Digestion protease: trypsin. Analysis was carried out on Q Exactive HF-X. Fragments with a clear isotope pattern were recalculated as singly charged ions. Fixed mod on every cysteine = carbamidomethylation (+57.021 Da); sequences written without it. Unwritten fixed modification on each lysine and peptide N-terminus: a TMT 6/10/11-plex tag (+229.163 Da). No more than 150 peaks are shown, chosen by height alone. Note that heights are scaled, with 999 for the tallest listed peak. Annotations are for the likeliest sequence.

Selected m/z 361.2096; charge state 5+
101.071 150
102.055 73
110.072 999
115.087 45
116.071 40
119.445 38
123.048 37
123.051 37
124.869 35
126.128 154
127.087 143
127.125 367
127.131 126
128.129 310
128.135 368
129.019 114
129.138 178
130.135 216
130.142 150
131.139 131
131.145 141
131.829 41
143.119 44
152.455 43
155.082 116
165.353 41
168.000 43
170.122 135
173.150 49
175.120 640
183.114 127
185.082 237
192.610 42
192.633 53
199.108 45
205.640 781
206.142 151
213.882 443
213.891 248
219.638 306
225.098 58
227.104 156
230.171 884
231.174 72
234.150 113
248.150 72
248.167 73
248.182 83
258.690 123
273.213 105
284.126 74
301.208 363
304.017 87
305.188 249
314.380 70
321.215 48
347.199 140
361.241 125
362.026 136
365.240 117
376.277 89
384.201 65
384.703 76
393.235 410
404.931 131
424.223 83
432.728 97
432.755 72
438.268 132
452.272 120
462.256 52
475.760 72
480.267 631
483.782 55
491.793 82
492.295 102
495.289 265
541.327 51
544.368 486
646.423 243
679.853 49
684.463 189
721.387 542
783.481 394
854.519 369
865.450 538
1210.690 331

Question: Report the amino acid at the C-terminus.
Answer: It is arginine (R).

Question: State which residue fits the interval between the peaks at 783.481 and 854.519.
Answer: Observed difference: 71.038. Matching residue: alanine (A). Residue mass: 71.037.

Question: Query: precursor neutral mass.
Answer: The m/z less the proton mass (1.00728), all multiplied by 5, is 1801.012 Da.

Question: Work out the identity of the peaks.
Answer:
175.120 y1+ +R
646.423 y3+ +NK
783.481 y4+ +H
854.519 y5+ +A
491.793 y6++ +Q
541.327 y7++ +V
1210.690 y8+ +E
301.208 b1+ +A
438.268 b2+ +H
219.638 b2++
495.289 b3+ +G
248.150 b3++
721.387 b5+ +PE
424.223 b10+++
273.213 a1+
284.126 internal-GPE
101.071 Imm-Q
102.055 Imm-E
110.072 Imm-H
230.171 cleaved tag
126.128 tag reporter
127.125 tag reporter
127.131 tag reporter
128.129 tag reporter
128.135 tag reporter
129.138 tag reporter
130.135 tag reporter
130.142 tag reporter
131.139 tag reporter
131.145 tag reporter
231.174 cleaved tag M+1
492.295 y6++ M+1

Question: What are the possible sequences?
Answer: AHGPEVQAHNKR
Est. probability: 0.99

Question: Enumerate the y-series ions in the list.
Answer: y1, y3, y4, y5, y6, y7 and y8.

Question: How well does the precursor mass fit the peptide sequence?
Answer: The calculated m/z is 361.2095, so the error is +0.2 ppm.